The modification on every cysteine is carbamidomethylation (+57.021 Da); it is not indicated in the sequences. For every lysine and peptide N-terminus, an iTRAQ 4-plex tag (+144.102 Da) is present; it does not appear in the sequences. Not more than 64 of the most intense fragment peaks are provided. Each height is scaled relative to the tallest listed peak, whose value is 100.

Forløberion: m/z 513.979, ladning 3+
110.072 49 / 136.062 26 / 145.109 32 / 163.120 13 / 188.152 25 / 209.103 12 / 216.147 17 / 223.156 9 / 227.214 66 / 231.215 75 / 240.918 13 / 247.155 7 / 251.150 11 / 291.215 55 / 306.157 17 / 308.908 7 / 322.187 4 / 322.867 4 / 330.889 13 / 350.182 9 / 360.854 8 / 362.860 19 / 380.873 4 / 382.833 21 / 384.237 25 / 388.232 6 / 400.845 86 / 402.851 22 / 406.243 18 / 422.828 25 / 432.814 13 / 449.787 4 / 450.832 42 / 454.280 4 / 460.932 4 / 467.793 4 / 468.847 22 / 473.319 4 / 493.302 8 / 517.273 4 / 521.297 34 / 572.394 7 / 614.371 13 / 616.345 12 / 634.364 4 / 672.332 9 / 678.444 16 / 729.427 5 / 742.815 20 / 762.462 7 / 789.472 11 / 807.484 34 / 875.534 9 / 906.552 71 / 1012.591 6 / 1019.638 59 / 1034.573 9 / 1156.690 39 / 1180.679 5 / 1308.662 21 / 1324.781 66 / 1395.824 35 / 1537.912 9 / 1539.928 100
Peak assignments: 291.215 -> y1 +K | 406.243 -> y2 +D | 678.444 -> y3 +K | 807.484 -> y4 +E | 906.552 -> y5 +V | 1019.638 -> y6 +L | 1156.690 -> y7 +H | 614.371 -> y8²⁺ +A | 1324.781 -> y9 +P | 216.147 -> b1 +A | 384.237 -> b3 +PA | 521.297 -> b4 +H | 388.232 -> y2-H2O | 789.472 -> y4-H2O | 188.152 -> a1 | 493.302 -> a4 | 1539.928 -> precursor | 306.157 -> int PAH | 322.187 -> int AHL | 517.273 -> int EKD | 616.345 -> int VEKD | 110.072 -> immonium H | 145.109 -> tag ion
Peptide candidates:
1) APAHLVEKDK (firm)
Modified residues: only the fixed ones; Formula: C61[13C]9H118N17[15N]3O18; Monoisotopic mass: 1538.9146 Da; Matched intensity: 51%; Bond coverage: 9 of 9; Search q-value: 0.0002; Source protein: Valine--tRNA ligase (valS, Q5F5W0); Residues: 914-923; Organism: Neisseria gonorrhoeae; Observed mass: 1538.915 Da; Order not fixed by the main ion series: none

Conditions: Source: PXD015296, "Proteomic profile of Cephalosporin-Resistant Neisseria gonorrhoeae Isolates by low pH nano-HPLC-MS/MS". The sample derives from Neisseria gonorrhoeae. Sample conditions: material: cells; medium: GC agar; time: 20 h growth; extract: whole-cell lysate, tryptic peptides; itraq channels: reference strain ATCC 49226 (114) and three cephalosporin-resistant clinical isolates (115, 116, 117). The protein sample was treated with trypsin for digestion. MS instrument: Q Exactive.